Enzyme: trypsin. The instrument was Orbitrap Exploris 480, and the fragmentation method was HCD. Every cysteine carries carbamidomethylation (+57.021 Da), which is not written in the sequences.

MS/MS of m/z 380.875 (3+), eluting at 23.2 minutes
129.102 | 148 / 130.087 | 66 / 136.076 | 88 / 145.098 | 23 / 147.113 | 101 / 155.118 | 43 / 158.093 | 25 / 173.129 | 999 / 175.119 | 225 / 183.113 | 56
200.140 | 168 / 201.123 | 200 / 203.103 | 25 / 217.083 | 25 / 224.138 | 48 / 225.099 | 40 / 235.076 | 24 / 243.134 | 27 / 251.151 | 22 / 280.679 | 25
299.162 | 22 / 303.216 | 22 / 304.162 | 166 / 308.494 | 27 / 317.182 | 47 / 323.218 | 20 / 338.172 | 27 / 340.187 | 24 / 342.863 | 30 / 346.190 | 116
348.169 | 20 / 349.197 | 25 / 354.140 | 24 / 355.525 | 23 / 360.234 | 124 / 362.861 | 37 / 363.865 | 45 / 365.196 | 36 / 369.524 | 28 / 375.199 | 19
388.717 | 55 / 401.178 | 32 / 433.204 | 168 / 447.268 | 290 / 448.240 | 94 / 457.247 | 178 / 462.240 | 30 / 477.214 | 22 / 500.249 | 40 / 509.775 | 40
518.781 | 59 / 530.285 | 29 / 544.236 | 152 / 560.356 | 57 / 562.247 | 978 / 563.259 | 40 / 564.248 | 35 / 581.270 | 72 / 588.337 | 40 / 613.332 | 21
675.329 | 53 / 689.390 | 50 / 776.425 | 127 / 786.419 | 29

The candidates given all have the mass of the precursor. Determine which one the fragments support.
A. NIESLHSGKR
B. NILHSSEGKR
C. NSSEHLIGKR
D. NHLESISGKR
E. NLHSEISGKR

E
Matched b and y fragment ions: 6 for A, 4 for B, 3 for C, 11 for D and 13 for E.

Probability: 0.99
Fragment matches: y1-NH3 (158.093); y1 (175.119); a2 (200.140); y4(2+) (224.138); y5(2+) (280.679); y2 (303.216); y9(3+) (342.863); b3-NH3 (348.169); internal-HSE (354.140); y3 (360.234); b3 (365.196); precursor-NH3(3+) (375.199); y7(2+) (388.717); y4 (447.268); y8-H2O(2+) (448.240); y8(2+) (457.247); y5 (560.356); b5-H2O (563.259); b5-NH3 (564.248); b5 (581.270); y6 (689.390); y7 (776.425)